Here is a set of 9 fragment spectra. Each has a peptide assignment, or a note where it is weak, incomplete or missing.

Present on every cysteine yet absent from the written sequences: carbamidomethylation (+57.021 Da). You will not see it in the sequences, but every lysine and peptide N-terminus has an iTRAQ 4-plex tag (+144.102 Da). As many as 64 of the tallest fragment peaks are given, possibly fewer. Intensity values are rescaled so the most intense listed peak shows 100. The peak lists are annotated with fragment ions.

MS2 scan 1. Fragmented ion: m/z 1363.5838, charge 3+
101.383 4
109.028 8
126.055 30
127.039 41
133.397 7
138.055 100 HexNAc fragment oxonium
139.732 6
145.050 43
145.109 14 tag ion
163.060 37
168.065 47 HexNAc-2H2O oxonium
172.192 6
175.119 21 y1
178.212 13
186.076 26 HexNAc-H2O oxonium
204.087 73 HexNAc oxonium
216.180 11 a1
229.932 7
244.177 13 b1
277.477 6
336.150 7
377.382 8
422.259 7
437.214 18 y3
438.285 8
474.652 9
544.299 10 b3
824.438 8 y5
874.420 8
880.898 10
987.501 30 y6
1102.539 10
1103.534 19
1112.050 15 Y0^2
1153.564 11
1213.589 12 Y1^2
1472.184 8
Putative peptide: VWN(+1864.63)STFIEDYKDFDR with an M+1 precursor
Estimated confidence: fairly high
Competing matches: none
Share of listed intensity explained: 56%
Measured neutral mass: 4087.730 Da (M+1 peak)

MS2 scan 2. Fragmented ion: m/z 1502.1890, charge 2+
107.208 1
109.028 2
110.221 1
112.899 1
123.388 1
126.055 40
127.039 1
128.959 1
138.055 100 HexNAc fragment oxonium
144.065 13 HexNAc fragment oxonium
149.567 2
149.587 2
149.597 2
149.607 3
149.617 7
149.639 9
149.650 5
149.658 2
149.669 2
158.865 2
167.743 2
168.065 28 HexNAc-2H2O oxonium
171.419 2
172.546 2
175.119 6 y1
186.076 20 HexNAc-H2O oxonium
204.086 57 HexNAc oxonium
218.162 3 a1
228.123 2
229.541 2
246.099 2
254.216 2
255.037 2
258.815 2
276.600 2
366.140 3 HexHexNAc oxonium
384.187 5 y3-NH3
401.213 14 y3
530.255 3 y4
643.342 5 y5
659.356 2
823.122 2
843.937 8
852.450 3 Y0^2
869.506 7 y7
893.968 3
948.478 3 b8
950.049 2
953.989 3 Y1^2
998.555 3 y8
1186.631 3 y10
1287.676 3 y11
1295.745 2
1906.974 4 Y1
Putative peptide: TGN(+1298.48)TSTELIIEPER with an M+1 precursor
Estimated confidence: fairly high
Competing matches: none
Share of listed intensity explained: 70%
Measured neutral mass: 3002.363 Da (M+1 peak)

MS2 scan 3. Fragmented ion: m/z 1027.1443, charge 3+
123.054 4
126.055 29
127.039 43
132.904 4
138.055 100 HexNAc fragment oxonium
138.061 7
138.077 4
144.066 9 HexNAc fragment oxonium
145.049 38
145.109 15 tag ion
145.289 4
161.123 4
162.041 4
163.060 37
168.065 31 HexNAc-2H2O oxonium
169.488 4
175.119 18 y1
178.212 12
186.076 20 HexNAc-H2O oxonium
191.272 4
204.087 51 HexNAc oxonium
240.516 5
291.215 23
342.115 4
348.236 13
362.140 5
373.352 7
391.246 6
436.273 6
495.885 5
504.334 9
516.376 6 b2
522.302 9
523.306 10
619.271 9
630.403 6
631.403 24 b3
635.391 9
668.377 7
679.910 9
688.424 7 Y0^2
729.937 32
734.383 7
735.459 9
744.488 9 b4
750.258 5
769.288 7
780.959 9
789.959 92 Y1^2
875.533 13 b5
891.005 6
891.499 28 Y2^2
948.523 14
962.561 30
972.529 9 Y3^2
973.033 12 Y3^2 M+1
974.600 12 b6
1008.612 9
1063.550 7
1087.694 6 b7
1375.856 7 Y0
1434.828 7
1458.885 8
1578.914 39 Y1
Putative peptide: VKDLMVIN(+1702.58)R with an M+1 precursor
Estimated confidence: fairly high
Competing matches: none
Share of listed intensity explained: 51%
Measured neutral mass: 3078.411 Da (M+1 peak)

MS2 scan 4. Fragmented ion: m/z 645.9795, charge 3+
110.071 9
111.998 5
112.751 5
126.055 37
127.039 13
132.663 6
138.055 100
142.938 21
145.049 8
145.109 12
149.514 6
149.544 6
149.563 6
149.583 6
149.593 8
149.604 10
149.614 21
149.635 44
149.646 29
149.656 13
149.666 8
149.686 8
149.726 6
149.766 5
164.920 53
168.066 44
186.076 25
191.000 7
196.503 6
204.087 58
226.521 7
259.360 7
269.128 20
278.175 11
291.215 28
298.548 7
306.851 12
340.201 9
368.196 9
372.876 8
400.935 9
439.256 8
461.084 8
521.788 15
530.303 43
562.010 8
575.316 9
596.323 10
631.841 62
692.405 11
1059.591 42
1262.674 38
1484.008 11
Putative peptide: unassigned
Measured neutral mass: 1934.917 Da

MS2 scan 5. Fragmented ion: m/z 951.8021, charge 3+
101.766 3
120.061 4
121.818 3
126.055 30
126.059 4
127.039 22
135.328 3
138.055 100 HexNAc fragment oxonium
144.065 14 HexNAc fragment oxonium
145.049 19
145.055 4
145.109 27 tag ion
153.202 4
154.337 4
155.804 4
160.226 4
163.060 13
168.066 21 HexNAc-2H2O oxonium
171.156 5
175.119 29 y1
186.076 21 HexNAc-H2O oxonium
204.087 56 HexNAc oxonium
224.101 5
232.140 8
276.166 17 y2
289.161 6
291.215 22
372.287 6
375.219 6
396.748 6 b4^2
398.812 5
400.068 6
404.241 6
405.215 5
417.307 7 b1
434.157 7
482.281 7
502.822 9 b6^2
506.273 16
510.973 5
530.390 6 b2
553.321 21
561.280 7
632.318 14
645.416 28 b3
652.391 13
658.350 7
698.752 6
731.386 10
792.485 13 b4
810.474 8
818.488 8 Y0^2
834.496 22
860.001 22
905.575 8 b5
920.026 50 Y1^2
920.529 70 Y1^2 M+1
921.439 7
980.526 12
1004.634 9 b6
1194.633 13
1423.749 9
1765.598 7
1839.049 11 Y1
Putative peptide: KLDFIVLN(+1216.42)ETR with an M+1 precursor
Estimated confidence: fairly high
Competing matches: none
Share of listed intensity explained: 55%
Measured neutral mass: 2852.384 Da (M+1 peak)

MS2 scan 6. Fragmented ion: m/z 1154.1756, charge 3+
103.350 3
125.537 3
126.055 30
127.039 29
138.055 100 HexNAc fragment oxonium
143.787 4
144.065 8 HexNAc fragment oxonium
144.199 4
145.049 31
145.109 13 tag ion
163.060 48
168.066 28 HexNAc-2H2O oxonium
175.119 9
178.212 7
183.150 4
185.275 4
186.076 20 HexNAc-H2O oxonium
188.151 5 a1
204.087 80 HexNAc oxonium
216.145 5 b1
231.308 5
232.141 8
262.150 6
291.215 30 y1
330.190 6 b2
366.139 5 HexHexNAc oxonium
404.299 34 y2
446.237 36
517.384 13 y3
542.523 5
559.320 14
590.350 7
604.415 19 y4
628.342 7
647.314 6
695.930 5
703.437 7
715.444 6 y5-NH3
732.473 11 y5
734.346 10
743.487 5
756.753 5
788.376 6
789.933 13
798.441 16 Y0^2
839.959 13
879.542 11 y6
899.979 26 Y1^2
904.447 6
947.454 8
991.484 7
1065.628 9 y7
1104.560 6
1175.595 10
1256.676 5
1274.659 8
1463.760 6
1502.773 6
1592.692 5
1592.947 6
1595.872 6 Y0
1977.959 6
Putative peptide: AN(+1864.63)NSWFQSILK
Estimated confidence: fairly high
Competing matches: none
Error: -0.1 ppm
Share of listed intensity explained: 52%
Measured neutral mass: 3459.505 Da

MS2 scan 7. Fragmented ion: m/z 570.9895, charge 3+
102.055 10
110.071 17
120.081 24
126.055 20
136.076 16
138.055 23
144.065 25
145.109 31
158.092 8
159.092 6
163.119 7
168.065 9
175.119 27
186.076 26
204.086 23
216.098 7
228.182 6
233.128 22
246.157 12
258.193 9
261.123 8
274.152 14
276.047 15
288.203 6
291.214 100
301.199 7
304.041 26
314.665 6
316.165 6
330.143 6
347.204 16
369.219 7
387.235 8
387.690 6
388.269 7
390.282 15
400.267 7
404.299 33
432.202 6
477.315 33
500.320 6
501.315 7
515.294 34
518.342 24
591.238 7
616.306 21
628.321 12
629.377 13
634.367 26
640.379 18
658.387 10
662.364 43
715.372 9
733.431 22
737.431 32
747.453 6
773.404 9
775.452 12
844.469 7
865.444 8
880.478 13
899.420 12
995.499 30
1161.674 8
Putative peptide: none found
Measured neutral mass: 1709.947 Da

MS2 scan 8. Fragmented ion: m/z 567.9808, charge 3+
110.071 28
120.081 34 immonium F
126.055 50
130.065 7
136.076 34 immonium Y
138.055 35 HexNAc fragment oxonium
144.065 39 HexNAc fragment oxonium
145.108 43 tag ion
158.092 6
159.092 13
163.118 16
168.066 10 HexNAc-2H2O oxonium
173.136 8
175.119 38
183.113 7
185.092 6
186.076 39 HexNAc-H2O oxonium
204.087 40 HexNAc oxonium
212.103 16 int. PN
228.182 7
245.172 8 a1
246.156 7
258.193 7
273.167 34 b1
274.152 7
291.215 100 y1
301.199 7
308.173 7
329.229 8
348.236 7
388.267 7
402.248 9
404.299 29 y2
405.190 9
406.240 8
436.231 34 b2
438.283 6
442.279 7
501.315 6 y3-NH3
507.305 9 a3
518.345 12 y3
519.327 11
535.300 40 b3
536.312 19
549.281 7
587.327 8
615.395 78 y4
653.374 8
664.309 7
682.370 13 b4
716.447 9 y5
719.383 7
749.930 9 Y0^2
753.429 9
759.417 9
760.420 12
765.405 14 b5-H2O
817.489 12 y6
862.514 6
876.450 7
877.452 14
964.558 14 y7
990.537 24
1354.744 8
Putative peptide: QYVFTTPNIK and O-linked sugar of composition HexNAc1 (+203.079 Da), position not fixed by the fragments
Estimated confidence: fairly high
Competing matches: none
Measured neutral mass: 1700.921 Da

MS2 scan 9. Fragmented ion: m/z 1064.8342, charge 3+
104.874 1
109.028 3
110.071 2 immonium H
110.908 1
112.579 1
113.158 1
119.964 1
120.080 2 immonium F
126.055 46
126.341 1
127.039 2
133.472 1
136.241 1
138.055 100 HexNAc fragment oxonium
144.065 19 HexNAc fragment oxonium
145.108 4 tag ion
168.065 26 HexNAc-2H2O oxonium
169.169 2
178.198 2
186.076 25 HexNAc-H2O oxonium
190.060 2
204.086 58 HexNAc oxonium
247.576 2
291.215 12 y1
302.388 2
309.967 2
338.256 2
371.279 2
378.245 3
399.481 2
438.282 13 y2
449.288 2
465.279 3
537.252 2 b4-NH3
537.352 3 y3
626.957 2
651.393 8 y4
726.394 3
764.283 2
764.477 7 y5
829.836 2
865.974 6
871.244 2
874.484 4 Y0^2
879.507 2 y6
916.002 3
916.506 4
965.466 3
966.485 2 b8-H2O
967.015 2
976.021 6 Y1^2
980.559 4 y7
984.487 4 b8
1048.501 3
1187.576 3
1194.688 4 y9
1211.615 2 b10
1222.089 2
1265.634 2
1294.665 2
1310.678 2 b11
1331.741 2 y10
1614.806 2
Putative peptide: NGTHTLTDINVFK, glycosylated (about 1445 Da of glycan, composition uncertain)
Estimated confidence: fairly high
Competing matches: none
Measured neutral mass: 3191.481 Da

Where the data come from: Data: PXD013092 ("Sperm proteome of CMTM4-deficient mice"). The sample under study is from Mus musculus. Recorded for this sample: material: sperm; itraq mix: Cmtm4 knockout and wild type. The digestion used trypsin. MS used: Q Exactive.